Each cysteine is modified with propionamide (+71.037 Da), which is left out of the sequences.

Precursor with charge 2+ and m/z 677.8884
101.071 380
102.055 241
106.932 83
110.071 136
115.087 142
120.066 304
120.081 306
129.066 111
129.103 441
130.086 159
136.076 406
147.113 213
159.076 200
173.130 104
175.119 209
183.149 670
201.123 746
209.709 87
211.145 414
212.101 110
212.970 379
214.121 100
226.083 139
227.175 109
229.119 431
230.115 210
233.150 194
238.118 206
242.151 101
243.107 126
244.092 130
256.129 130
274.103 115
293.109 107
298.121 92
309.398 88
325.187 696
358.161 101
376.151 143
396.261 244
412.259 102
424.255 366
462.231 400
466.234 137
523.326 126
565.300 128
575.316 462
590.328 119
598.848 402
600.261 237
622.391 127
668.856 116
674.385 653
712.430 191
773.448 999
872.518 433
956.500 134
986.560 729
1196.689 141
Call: GTPLNVVVLNNSK [0.99]
Elemental formula: C59H103N17O19
Calculated mass: 1353.7616 Da
Error: +0.5 ppm
Matched intensity: 47%
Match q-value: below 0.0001
From protein: Fucose-1-phosphate guanylyltransferase (FPGT, E1B9U5)
Location: 343-355
Organism: Bos taurus
Order taken from the database: G1-T2, N10-S12
Identified fragments:
* 129.103 = y1-18
* 130.086 = y1-17
* 147.113 = y1
* 159.076 = b2
* 238.118 = b3-18
* 256.129 = b3
* 325.187 = int. PLN
* 424.255 = int. PLNV
* 462.231 = y4
* 466.234 = b5-17
* 523.326 = int. PLNVV
* 565.300 = b6-17
* 575.316 = y5
* 598.848 = y11(2+)
* 622.391 = int. PLNVVV
* 674.385 = y6
* 773.448 = y7
* 872.518 = y8
* 986.560 = y9
* 1196.689 = y11

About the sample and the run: organism=Bos taurus. Recorded for this sample: strain: German Holstein; material: kidney cortex and medulla; medium: total mixed ration, 15% crude protein. Peptides were generated by digestion with trypsin. Mass spectrometer: Q Exactive HF.